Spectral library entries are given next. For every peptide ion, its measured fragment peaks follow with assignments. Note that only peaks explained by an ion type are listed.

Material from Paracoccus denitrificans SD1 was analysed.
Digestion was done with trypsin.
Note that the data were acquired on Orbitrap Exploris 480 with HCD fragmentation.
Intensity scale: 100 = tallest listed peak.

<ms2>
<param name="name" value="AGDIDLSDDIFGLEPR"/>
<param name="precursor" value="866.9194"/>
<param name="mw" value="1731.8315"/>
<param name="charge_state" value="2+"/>
<masses>1148.557 1376.668 272.172 244.093 1261.645 1061.528 472.203 718.392 175.119 329.181 571.323 201.123 229.117 946.498 831.475 120.081 401.214 454.194 357.177 300.154 342.203 171.113 344.145 129.066</masses>
<heights>100 77 74 70 50 42 38 38 31 31 28 28 27 27 21 17 16 16 14 8 7 6 6 4</heights>
<assignment>"y10" "y12" "y2" "b3" "y11" "y9" "b5" "y6" "y1" "a4" "y5" "int LS" "int DI" "y8" "y7" "imm(F)" "y3" "b5-18" "b4" "int GLE" "int IDL" "int GL" "int DID" "b2"</assignment>
</ms2>
Conf.: very strong, 99%

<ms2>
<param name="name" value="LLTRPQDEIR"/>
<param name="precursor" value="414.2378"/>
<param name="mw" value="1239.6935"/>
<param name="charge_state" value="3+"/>
<masses>86.097 507.770 564.312 199.181 288.203 175.119 757.383 555.309 417.244 102.055 227.175 379.196 187.144 215.139 457.243 158.092 112.087 258.155</masses>
<heights>100 94 58 29 22 20 12 11 8 6 6 5 5 4 3 2 2 2</heights>
<assignment>"imm(L/I)" "y8^2" "y9^2" "a2" "y2" "y1" "y6" "y9-18^2" "y3" "imm(E)" "b2" "y6^2" "int LT-28" "int LT" "y7^2" "y1-17" "imm(R-17)" "int TR"</assignment>
</ms2>
Conf.: very strong, 99%